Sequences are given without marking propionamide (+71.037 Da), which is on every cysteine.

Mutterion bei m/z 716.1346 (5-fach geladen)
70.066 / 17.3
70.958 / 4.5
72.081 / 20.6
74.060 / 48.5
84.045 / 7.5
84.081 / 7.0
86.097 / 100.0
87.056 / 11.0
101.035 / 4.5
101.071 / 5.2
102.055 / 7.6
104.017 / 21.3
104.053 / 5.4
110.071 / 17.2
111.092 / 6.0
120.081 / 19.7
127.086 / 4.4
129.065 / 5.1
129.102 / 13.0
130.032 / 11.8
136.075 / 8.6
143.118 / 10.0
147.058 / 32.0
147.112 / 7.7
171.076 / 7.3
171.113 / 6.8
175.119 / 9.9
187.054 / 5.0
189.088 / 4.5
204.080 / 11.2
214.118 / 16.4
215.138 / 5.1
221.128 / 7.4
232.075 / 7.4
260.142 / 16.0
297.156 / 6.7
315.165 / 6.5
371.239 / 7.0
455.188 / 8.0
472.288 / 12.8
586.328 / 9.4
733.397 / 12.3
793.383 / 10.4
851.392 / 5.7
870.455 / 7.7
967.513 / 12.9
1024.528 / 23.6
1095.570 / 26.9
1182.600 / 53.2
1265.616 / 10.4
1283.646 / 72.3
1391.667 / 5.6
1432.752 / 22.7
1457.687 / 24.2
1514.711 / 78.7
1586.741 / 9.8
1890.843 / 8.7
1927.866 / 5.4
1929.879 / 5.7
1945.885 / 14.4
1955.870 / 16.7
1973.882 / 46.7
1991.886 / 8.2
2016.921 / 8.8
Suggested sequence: [+43.0058]-GLTEGLHGFHVHEFGDNTAGCTSAGPHFNPLSR 0.85; another sequence or form 0.15
Chemical formula: C155H226N48O49S
Calculated mass: 3575.6389 Da
Precursor error: -0.6 ppm
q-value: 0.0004
Protein: Superoxide dismutase [Cu-Zn] (SOD1, P00441)
Location: 38-70
Observed mass: 3575.637 Da
Order not shown by the fragments: E4-E13, F14-N17, G20-C21, P30-S32
Assigned peaks: 70.066 immonium P; 72.081 immonium V; 74.060 immonium T; 84.045 immonium E-18; 86.097 immonium L/I; 87.056 immonium N; 101.035 b1; 101.071 AG-28 internal; 102.055 immonium E; 110.071 immonium H; 120.081 immonium F; 129.065 AG internal; 143.118 GL-28 internal; 171.076 TS-18 internal; 171.113 GL internal; 175.119 y1; 189.088 TS internal; 204.080 GC-28 internal; 214.118 b2; 215.138 LT internal; 232.075 GC internal; 297.156 b3-18; 315.165 b3; 472.288 y4; 586.328 y5; 733.397 y6; 793.383 y15^2; 870.455 y7; 967.513 y8; 1024.528 y9; 1095.570 y10; 1182.600 y11; 1283.646 y12; 1457.687 b13; 1514.711 y14; 1586.741 b14-18; 1890.843 b17; 1955.870 y19-17; 1973.882 b18-18; 1991.886 b18

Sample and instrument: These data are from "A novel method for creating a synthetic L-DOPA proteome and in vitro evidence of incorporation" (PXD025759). Biological source: Homo sapiens. Sample details: strain: SH-SY5Y; material: cell lysate tryptic digest (pooled, untreated cells); treatment: none (unconverted control digest); dose: none. Proteolysis was carried out with trypsin. MS instrument: Q Exactive.